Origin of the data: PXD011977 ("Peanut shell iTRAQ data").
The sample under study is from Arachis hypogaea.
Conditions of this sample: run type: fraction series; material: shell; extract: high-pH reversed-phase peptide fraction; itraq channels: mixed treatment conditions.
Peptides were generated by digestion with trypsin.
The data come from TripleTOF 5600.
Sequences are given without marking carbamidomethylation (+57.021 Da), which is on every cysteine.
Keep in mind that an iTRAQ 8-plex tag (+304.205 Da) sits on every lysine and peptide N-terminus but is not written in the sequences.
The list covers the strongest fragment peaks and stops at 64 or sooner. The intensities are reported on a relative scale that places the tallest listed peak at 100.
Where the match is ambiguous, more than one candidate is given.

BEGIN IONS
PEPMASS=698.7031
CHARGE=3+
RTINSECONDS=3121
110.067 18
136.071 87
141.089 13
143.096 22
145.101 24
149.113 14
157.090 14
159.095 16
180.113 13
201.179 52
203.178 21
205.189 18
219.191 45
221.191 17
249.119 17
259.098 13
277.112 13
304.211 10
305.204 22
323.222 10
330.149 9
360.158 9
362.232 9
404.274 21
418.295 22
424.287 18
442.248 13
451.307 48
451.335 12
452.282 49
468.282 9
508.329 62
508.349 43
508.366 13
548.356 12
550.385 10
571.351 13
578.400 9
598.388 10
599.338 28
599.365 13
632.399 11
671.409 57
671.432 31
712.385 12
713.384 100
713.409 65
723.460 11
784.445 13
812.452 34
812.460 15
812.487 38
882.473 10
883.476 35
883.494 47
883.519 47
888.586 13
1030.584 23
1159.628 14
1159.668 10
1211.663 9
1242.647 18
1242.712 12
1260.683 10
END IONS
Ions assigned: 713.38 [b3], 671.41 [y3], 452.28 [b1], 883.49 [b5], 508.35 [y2], 599.34 [b2], 1030.58 [b6], 424.29 [a1], 1242.65 [b8-H2O], 812.46 [b4], 1159.63 [b7], 571.35 [a2]
Likeliest peptide: FFNVAFETYYGK
How sure: firm
Alternatives: nothing close
Mods: only the fixed ones
Molecular formula: C88[13C]14H144N20[15N]2O25
Share of listed intensity explained: 28%
Backbone bonds with an ion: 9 of 11
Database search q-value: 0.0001
Protein match: Subtilisin-like protease (Ahy_B04g073487, A0A444ZQI7)
Observed mass: 2093.087 Da